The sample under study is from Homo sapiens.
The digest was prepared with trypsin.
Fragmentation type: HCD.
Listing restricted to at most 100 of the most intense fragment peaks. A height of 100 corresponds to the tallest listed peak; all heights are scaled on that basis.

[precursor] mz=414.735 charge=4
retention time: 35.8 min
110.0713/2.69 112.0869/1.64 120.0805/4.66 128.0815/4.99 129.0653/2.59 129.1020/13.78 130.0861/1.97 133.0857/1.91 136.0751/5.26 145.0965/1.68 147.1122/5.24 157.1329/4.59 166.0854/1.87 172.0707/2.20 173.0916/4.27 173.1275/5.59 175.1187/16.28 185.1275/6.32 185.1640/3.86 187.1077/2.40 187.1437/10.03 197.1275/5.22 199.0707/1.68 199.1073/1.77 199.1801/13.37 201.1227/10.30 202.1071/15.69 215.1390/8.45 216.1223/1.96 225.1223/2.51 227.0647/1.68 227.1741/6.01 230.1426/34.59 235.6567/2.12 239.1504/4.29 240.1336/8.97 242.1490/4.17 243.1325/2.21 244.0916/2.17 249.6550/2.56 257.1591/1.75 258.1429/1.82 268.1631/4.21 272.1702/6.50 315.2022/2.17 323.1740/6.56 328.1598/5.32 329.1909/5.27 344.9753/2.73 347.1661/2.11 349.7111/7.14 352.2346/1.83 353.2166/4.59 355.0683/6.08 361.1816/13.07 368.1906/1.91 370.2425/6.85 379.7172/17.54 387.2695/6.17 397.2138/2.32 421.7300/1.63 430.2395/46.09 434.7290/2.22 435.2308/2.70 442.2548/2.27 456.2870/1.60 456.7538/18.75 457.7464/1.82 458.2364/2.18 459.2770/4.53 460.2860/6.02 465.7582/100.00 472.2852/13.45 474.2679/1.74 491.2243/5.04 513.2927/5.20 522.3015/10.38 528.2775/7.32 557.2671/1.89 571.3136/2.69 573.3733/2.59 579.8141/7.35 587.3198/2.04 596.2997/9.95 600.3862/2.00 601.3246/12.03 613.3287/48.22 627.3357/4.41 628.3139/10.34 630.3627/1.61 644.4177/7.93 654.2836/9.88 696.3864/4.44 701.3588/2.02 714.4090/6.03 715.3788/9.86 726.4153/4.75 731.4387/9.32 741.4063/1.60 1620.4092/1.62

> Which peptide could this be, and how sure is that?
{"KQLQDIATLADQRR": "99%"}

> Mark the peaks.
- y1, 175.1187
- y3, 459.2770
- y3²⁺, 230.1426
- y5²⁺, 323.1740
- y6²⁺, 379.7172
- y7²⁺, 430.2395
- y8²⁺, 465.7582
- y9²⁺, 522.3015
- y10²⁺, 579.8141
- b2, 257.1591
- b3, 370.2425
- b4²⁺, 249.6550
- b5, 613.3287
- b6, 726.4153
- b13²⁺, 741.4063
- y3-NH3, 442.2548
- y5-H2O, 627.3357
- y5-NH3, 628.3139
- y7-NH3²⁺, 421.7300
- y8-H2O²⁺, 456.7538
- y9-H2O²⁺, 513.2927
- b2-H2O, 239.1504
- b2-NH3, 240.1336
- b2-H2O²⁺, 120.0805
- b3-H2O, 352.2346
- b3-NH3, 353.2166
- b5-NH3, 596.2997
- internal-AT-CO, 145.0965
- internal-IA-CO, 157.1329
- internal-AT, 173.0916
- internal-IA, 185.1275
- internal-TL-CO, 187.1437
- internal-TL-H2O, 197.1275
- internal-TL, 215.1390
- internal-QL, 242.1490
- internal-QD, 244.0916
- R-NH3 immonium, 112.0869